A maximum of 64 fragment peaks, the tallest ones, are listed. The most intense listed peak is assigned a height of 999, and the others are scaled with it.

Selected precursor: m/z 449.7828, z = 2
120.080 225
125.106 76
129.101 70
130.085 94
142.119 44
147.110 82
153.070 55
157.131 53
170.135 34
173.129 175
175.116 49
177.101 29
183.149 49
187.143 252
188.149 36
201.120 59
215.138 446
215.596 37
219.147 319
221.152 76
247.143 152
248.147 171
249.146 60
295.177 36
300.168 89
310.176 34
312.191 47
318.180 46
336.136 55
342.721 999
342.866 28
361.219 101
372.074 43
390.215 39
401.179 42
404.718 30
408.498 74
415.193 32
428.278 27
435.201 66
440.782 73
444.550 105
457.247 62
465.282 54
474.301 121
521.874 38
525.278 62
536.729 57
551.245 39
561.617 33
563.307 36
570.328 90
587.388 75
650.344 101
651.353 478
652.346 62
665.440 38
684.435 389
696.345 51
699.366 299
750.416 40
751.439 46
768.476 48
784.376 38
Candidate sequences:
1) LTPRRQK (25%)
Observed mass: 897.551 Da
Fragment ions:
m/z 129.101: y1-H2O+
m/z 130.085: y1-NH3+
m/z 147.110: y1+
m/z 187.143: a2+
m/z 215.138: b2+
m/z 312.191: b3+
m/z 342.721: y5++
m/z 440.782: p-H2O++
m/z 684.435: y5+

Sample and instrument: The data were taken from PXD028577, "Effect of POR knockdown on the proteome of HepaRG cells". Biological source: Homo sapiens. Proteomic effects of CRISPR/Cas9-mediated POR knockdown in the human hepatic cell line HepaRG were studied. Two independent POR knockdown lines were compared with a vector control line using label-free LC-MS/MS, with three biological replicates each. Sample details: strain: HepaRG; material: differentiated HepaRG cells. The peptides result from digestion with trypsin. MS/MS acquired on 6550 iFunnel Q-TOF LC/MS.